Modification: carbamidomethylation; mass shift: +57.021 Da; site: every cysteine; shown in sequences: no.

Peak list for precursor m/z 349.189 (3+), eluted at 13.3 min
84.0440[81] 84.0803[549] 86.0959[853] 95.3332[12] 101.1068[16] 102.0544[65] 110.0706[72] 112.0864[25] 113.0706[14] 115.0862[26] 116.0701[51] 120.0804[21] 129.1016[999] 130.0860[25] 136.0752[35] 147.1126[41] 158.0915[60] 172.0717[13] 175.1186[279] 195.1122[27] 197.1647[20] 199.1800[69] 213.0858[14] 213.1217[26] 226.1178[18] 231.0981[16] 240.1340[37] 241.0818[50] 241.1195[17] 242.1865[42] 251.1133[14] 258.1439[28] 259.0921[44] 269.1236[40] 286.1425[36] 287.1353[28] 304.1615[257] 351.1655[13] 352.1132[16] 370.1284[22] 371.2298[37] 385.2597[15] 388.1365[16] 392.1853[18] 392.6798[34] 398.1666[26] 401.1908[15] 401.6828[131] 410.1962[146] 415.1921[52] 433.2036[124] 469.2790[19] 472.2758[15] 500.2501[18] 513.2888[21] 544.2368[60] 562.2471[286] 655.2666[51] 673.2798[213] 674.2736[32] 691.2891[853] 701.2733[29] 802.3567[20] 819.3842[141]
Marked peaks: 175.12 y1 +R, 304.16 y2 +E, 433.20 y3 +E, 562.25 y4 +E, 691.29 y5 +E, 819.38 y6 +K, 410.20 y6 2+, 158.09 y1-NH3, 287.14 y2-NH3, 415.19 y3-H2O, 544.24 y4-H2O, 673.28 y5-H2O, 802.36 y6-NH3, 401.19 y6-H2O 2+, 401.68 y6-NH3 2+, 199.18 a2, 231.10 int EE-CO, 240.13 int KE-H2O, 241.08 int EE-H2O, 242.19 int LK, 258.14 int KE, 259.09 int EE, 371.23 int LKE, 388.14 int EEE, 84.04 E-H2O immonium, 84.08 K-NH3 immonium, 86.10 L/I immonium, 101.11 K immonium, 102.05 E immonium, 112.09 R-NH3 immonium
Shortlist:
#1 LLKEEEER | 0.99
PTMs: none | Chemical formula: C44H76N12O17 | Backbone bonds with an ion: 6 of 7 | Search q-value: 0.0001 | Source protein: Eukaryotic translation initiation factor 5B (TGME49_214270, S8GDQ5) | Taxon: Toxoplasma gondii | Observed mass: 1044.545 Da | Stretches of unproven order: none

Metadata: Taxon: Toxoplasma gondii ME49. Conditions of this sample: strain: ME49; extract: in-gel tryptic digest. The peptides result from digestion with trypsin. Data were collected on Orbitrap Eclipse.